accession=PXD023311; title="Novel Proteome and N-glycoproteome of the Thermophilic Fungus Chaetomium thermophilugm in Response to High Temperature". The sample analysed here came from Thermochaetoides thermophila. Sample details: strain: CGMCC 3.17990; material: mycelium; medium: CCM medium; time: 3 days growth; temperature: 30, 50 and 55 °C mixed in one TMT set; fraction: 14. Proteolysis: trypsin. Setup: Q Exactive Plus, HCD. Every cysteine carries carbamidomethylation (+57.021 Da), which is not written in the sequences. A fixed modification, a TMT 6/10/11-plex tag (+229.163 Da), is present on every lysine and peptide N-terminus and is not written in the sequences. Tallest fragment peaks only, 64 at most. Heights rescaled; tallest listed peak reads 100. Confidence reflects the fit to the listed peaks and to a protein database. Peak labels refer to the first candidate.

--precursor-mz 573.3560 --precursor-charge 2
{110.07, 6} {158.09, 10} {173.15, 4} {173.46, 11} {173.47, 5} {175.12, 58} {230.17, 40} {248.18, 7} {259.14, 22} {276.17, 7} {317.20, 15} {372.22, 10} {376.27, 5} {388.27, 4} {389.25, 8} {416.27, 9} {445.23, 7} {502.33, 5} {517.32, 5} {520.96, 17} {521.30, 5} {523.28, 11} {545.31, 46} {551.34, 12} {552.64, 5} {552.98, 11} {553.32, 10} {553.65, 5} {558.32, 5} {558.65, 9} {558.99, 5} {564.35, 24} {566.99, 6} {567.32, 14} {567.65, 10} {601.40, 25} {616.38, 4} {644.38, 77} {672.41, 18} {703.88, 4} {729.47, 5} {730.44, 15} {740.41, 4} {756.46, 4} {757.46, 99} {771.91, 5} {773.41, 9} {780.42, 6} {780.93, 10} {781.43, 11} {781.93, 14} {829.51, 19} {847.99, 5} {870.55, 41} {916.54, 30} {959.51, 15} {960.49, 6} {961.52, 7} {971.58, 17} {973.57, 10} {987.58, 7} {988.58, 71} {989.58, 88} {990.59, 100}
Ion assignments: y(1) +R 175.12, y(2) +T 276.17, y(3) +L 389.25, y(4) +L 502.33, y(5) +V 601.40, y(6) +E 730.44, y(7) +V 829.51, b(1) +S 317.20, b(2) +V 416.27, b(3) +E 545.31, b(4) +V 644.38, b(5) +L 757.46, b(6) +L 870.55, y(1)-NH3 158.09, y(2)-NH3 259.14, y(3)-NH3 372.22, a(2) 388.27, a(3) 517.32, a(4) 616.38, a(5) 729.47, prec-H2O(2+) 564.35, whole tag 230.17
Sequence: SVEVLLTR, probability 99%
Mods: only the fixed ones
Chemical formula: C48[13C]4H93N12[15N]O15
Mass error: -3.9 ppm
Cleavages seen: 7 of 7
Protein match: Coatomer subunit gamma (CTHT_0012100, G0S125)
Precursor neutral mass: 1144.697 Da